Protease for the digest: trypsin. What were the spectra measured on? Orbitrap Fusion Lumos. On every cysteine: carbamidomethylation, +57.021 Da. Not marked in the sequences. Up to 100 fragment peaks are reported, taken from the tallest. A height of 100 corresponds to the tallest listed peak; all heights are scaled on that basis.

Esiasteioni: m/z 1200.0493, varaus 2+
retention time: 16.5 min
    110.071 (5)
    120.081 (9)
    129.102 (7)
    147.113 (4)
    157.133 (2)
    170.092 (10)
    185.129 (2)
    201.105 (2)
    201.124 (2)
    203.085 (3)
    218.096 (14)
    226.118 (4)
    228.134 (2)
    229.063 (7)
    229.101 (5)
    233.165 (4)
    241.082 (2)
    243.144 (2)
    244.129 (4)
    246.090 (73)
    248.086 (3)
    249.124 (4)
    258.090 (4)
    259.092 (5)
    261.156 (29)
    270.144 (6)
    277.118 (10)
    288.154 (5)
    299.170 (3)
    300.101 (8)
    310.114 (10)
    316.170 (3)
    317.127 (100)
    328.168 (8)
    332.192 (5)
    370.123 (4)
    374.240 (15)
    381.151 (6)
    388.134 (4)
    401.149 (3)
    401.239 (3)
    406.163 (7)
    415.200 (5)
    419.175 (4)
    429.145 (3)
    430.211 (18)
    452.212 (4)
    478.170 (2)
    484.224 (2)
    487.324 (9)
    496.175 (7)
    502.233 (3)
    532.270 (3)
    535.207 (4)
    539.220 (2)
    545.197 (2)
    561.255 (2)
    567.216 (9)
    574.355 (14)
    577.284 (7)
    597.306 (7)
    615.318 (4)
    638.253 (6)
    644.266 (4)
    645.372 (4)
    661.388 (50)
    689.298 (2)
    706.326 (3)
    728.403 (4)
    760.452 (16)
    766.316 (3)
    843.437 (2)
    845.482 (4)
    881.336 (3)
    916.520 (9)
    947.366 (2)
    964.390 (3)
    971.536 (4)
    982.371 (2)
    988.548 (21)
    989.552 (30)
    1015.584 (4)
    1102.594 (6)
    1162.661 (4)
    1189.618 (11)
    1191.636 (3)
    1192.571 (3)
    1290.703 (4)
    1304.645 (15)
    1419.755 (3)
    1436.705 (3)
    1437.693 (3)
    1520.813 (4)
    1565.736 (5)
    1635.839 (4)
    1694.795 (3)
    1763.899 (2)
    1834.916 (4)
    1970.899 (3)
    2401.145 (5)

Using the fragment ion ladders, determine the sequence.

The precursor appears at m/z 1200.0493 with charge 2+; its neutral mass is 2398.084 Da.

y series read C-terminus first; origin at water plus a proton (19.018):
y1 147.113: +128.095 = K
y2 261.156: +114.043 = N
y3 374.240: +113.084 = L/I
y4 487.324: +113.084 = L/I
y5 574.355: +87.031 = S
y6 661.388: +87.033 = S
y7 760.452: +99.064 = V
y9 988.548: +228.096 = possibly D + L/I, or E + V, or M + P, or N + N
y10 1102.594: +114.046 = N
y11 1189.618: +87.024 = S
y12 1304.645: +115.027 = D
MH+ minus the last y ion: 1094.45 = an unresolved gap

From the N-terminus, the b series, with one proton (1.007) as its origin:
b2 246.090: +245.083 = possibly M + N
b3 317.127: +71.037 = A
b4 430.211: +113.084 = L/I
b5 577.284: +147.073 = F
b6 706.326: +129.042 = E

From b 706.326, y 1304.645 and the neutral mass: 389.13 = an unresolved gap

These singly charged ions give only part of the sequence: [245.083 Da]ALFE[389.13 Da]DSN[228.096 Da]VSSLLNK. L is written for L/I.

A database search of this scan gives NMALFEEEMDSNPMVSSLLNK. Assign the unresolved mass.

NM accounts for the 245.083 gap (calc. 245.083).
EEM accounts for the 389.13 gap (calc. 389.126).
PM accounts for the 228.096 gap (calc. 228.093).
Whole peptide: calculated 2398.085 Da, measured 2398.084.

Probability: 99%
Interpreted peaks:
Imm-F: 120.081
y_1-H2O: 129.102
y_1: 147.113
internal AL-CO: 157.133
internal AL: 185.129
internal PM-CO: 201.105
internal SL: 201.124
internal MA: 203.085
a_2: 218.096
internal LN: 228.134
b_2-NH3: 229.063
internal PM: 229.101
internal EE-H2O: 241.082
y_2-H2O: 243.144
y_2-NH3: 244.129
b_2: 246.090
internal FE-CO: 249.124
internal EE: 259.092
y_2: 261.156
internal SSL-H2O: 270.144
internal FE: 277.118
internal SSL: 288.154
b_3-NH3: 300.101
internal MAL: 316.170
b_3: 317.127
internal PMV: 328.168
internal EEE-H2O: 370.123
y_3: 374.240
internal EEE: 388.134
internal SSLL: 401.239
internal FEE: 406.163
internal PMVS: 415.200
b_4: 430.211
y_4: 487.324
internal PMVSS: 502.233
internal FEEE: 535.207
y_5: 574.355
b_5: 577.284
internal PMVSSL: 615.318
y_6: 661.388
b_6-NH3: 689.298
b_6: 706.326
y_7: 760.452
y_9: 988.548
y_10: 1102.594
y_11: 1189.618
y_12: 1304.645